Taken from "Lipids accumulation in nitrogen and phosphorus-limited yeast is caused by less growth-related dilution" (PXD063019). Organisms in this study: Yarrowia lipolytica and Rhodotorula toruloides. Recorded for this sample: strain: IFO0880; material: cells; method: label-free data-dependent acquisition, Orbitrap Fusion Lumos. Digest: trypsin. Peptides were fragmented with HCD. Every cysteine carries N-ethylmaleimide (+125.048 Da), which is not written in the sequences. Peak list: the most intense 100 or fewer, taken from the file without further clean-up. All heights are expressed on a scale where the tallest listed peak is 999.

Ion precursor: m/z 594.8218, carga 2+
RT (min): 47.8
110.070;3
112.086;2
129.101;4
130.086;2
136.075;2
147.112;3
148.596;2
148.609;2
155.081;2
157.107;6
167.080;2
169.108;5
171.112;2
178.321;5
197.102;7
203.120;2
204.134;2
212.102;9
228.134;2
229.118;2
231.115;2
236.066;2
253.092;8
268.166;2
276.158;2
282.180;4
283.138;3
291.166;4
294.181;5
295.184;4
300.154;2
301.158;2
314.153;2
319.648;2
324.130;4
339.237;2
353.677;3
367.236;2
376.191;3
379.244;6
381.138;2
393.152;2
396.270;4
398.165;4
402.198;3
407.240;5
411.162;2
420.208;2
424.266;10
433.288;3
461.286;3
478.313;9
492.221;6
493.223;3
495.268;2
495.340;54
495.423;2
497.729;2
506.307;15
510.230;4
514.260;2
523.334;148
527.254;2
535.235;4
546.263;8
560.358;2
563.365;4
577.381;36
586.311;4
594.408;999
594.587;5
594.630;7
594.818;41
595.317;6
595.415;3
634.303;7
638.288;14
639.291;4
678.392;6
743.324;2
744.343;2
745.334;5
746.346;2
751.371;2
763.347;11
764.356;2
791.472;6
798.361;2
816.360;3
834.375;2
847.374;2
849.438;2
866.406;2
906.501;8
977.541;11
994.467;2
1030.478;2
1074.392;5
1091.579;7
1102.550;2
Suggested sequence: PNADIDFLRK
Match confidence: 90%
PTMs: none; Error: -0.7 ppm; Bonds covered: 7 of 9; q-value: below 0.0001; From protein: Myosin 5 (FGENESH: predicted gene_17.57, A0A0K3CQS6); Order taken from the database: F7-R9
Fragment ions: 594.818 -> parent++ | 977.541 -> y_8 | 212.102 -> b_2 | 906.501 -> y_7 | 1091.579 -> y_9 | 791.472 -> y_6 | 595.317 -> parent++ 13C | 678.392 -> y_5 | 563.365 -> y_4 | 129.101 -> y_1-H2O | 586.311 -> parent-NH3++ | 398.165 -> b_4 | 147.112 -> y_1 | 283.138 -> b_3 | 112.086 -> Imm-R-NH3 | 130.086 -> y_1-NH3 | 381.138 -> b_4-NH3